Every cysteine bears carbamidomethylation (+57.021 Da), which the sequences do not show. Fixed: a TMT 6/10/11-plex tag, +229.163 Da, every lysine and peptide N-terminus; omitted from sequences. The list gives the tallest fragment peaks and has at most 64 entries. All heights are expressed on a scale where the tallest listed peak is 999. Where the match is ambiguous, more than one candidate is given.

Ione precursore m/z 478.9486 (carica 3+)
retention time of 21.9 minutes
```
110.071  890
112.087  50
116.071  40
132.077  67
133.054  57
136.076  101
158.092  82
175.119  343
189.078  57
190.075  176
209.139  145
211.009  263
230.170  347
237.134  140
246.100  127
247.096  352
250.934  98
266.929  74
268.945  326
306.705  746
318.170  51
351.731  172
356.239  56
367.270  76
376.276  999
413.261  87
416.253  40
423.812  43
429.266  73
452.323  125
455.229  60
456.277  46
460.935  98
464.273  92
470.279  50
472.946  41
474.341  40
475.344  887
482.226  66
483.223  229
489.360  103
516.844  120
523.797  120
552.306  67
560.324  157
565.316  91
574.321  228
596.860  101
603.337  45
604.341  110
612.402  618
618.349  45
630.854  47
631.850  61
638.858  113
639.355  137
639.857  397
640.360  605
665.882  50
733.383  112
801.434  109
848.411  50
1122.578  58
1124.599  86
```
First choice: KDEGTGTLR 90%
Chemical formula: C55[13C]8H109N15[15N]2O20
Precursor error: -0.3 ppm
Share of listed intensity explained: 16%
Bonds covered: 6 of 8
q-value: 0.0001
Order not shown by the fragments: G4-G6
Matched peaks: 230.170 (tag ion); 175.119 (y1); 574.321 (b7++); 351.731 (b2++); 523.797 (b6++); 733.383 (y7); 604.341 (y6); 565.316 (b7-H2O++); 158.092 (y1-NH3); 112.087 (imm. R-NH3); 848.411 (y8); 472.946 (parent-H2O+++); 416.253 (b3++)

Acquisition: The sample derives from Mus musculus. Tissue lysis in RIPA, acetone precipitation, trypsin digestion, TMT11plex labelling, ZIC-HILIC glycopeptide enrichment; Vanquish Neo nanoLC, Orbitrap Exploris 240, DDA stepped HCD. Experimental condition: strain: C57BL/6N; sex: male and female mixed in TMT set. Proteolytic enzyme: trypsin. Run on Orbitrap Exploris 240, fragmented with HCD.